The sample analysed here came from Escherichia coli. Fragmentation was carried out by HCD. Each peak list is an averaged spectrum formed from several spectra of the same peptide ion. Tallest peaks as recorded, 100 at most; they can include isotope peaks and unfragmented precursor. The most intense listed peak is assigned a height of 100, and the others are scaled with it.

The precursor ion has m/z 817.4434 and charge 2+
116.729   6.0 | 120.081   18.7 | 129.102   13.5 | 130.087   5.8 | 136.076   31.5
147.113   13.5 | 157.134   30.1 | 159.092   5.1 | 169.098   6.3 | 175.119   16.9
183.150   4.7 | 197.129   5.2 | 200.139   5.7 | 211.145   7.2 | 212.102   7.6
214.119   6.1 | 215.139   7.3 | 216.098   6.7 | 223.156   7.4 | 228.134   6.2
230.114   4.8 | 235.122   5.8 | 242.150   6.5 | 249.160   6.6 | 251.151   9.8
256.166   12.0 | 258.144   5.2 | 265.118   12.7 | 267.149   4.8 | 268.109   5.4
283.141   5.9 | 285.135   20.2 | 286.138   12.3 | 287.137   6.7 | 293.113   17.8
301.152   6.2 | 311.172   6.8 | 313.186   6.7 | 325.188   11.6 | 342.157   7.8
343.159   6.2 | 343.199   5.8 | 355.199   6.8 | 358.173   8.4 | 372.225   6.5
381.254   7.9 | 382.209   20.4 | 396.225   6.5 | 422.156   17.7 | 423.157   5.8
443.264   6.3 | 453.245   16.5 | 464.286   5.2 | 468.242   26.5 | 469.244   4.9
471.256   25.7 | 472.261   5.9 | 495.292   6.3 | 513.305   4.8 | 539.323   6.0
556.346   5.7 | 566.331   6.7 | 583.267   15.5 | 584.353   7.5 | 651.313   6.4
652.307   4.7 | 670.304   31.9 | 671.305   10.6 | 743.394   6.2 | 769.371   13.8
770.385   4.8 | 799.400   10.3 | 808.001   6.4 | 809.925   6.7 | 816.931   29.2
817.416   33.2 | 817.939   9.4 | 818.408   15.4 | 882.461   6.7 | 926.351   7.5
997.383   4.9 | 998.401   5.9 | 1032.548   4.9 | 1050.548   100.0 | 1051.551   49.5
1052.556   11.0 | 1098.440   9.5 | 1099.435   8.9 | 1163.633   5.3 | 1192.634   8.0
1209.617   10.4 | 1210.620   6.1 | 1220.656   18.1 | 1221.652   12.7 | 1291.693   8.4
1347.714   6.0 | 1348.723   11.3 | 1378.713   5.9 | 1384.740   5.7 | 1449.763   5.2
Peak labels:
mz,ion
147.113,y1+ +K
583.267,y5+
670.304,y6+ +S
769.371,y7+ +V
882.461,y8+ +L
1050.548,y10+ +PA
1163.633,y11+ +L
1220.656,y12+ +G
1291.693,y13+ +A
1378.713,y14+ +S
1449.763,y15+ +A
256.166,b3+ +AIA
343.199,b4+ +S
471.256,b6+ +AG
129.102,y1-H2O+
130.087,y1-NH3+
468.242,y9-H2O++
1032.548,y10-H2O+
325.188,b4-H2O+
396.225,b5-H2O+
453.245,b6-H2O+
566.331,b7-H2O+
157.134,a2+
443.264,a6+
169.098,PA internal
183.150,LP-CO internal
211.145,LP internal
212.102,ASA-H2O internal
216.098,SAG internal
230.114,ASA internal
242.150,AGL internal
283.141,VSN-H2O internal
287.137,ASAG internal
301.152,VSN internal
381.254,PALV internal
120.081,imm(F)
472.261,b6+ iso1
671.305,y6+ iso1
770.385,y7+ iso1
1051.551,y10+ iso1
1052.556,y10+ iso2
1221.652,y12+ iso1
Sequences that fit:
#1 AIASAGLPALVSNSF[Deamidated]SK - very high
Mods: deamidation on F15 | Elemental formula: C73H120N18O24 | Calculated mass: 1632.8723 Da | Intensity explained: 52% | Bond coverage: 11 of 16 | From protein: Aromatic-amino-acid aminotransferase (tyrB, P04693) | Residues: 231-247 | Protein's organism: Escherichia coli